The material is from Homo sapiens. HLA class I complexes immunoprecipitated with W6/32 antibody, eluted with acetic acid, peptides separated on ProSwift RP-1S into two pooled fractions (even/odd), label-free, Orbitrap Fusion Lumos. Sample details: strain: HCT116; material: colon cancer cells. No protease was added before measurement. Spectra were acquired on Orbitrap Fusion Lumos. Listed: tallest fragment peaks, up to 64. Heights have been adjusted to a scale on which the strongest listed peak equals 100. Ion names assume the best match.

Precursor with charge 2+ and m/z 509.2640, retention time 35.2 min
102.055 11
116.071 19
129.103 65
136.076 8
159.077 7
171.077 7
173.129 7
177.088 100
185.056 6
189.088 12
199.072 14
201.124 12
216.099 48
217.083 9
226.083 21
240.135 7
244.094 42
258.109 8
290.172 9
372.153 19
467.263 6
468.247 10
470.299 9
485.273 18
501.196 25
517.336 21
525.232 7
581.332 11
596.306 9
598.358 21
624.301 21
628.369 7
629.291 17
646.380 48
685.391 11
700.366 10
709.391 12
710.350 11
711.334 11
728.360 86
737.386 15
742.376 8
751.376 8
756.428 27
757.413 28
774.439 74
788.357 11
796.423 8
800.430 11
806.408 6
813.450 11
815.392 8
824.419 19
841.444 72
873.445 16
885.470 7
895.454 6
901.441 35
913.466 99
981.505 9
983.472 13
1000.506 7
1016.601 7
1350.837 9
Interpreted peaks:
y_2 +SA 177.088
y_3 +L 290.172
y_5 +KV 517.336
y_6 +E 646.380
y_7 +Q 774.439
b_2 +NE 244.094
b_3 +Q 372.153
b_4 +E 501.196
b_5 +K 629.291
b_6 +V 728.360
b_7 +L 841.444
y_2-H2O 159.077
y_6-H2O 628.369
y_7-H2O 756.428
y_7-NH3 757.413
y_8-H2O 885.470
b_2-H2O 226.083
b_6-H2O 710.350
b_6-NH3 711.334
b_7-NH3 824.419
a_2 216.099
a_6 700.366
a_7 813.450
internal LS-CO 173.129
internal LS 201.124
internal EQ 258.109
internal EKVL 470.299
internal QEKV 485.273
E immonium 102.055
Putative IDs:
#1 NEQEKVLSA	confident
Modifications: none
Formula: C42H72N12O17
Calculated mass: 1016.5138 Da
Error: -0.4 ppm
Share of listed intensity explained: 60%
Bond coverage: 6 of 8
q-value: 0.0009
Source protein: Zinc finger protein 518B (ZNF518B, Q9C0D4)
Protein's organism: Homo sapiens
Stretches of unproven order: N1-E2, S8-A9